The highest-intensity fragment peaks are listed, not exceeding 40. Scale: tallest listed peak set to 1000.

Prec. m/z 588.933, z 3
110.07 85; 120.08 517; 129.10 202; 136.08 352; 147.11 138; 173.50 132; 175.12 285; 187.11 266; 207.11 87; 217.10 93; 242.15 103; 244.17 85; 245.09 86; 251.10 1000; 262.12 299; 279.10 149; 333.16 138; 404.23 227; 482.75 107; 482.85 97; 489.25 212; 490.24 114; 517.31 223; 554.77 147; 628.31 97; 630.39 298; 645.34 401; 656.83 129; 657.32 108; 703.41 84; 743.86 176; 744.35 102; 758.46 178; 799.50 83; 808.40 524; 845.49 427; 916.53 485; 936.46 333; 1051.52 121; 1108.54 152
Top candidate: DYSSGFGGK(+58.01)YGVQADR
Assignment confidence: 75%
Close rivals: other (25%)
Neutral mass: 1763.777 Da
Fragment assignments: 120.08 (imm F) | 136.08 (imm Y) | 175.12 (y1) | 251.10 (a2) | 262.12 (GFG internal) | 279.10 (b2) | 489.25 (y4) | 554.77 (y10²⁺) | 628.31 (y11²⁺) | 645.34 (y6) | 656.83 (y12²⁺) | 743.86 (y14²⁺) | 808.40 (y7) | 1051.52 (y9) | 1108.54 (y10)

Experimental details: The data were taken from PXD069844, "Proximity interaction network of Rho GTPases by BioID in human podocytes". Source organism: Homo sapiens. Conditions of this sample: material: immortalized podocytes, streptavidin pulldown; treatment: BioID bait Rac1; genotype: wild type. Protease: trypsin. The peptides were measured on Orbitrap Fusion.